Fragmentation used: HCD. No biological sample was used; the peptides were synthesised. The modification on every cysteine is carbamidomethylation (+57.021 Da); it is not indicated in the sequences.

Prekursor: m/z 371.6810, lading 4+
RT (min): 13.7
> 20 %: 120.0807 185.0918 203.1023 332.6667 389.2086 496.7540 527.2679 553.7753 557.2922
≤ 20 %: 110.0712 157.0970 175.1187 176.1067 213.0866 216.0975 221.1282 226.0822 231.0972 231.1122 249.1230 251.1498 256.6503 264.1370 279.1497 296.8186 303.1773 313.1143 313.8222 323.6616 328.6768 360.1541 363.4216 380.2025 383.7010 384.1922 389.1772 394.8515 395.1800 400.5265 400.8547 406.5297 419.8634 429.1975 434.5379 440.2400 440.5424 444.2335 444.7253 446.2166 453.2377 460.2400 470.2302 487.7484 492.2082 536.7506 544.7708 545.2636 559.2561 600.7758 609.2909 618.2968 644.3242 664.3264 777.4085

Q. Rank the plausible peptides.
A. {"FTENSQLHSHQR": "99%"}

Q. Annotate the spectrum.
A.
120.0807  imm. F
553.7753  y9(2+)
389.2086  y6(2+)
527.2679  y4
496.7540  y8(2+)
332.6667  y5(2+)
203.1023  internal TE-CO
221.1282  a2
545.2636  y9-NH3(2+)
444.7253  y7-NH3(2+)
664.3264  y5
231.0972  internal TE
618.2968  y10(2+)
609.2909  y10-H2O(2+)
544.7708  y9-H2O(2+)
303.1773  y2
249.1230  b2
444.2335  y7-H2O(2+)
440.2400  y3
110.0712  imm. H
251.1498  internal LH
175.1187  y1
213.0866  internal TE-H2O
453.2377  y7(2+)
380.2025  y6-H2O(2+)
323.6616  y5-H2O(2+)
216.0975  internal SQ
264.1370  y4(2+)
777.4085  y6
360.1541  b3-H2O
487.7484  y8-H2O(2+)
492.2082  b4
446.2166  y11(3+)
231.1122  b2-H2O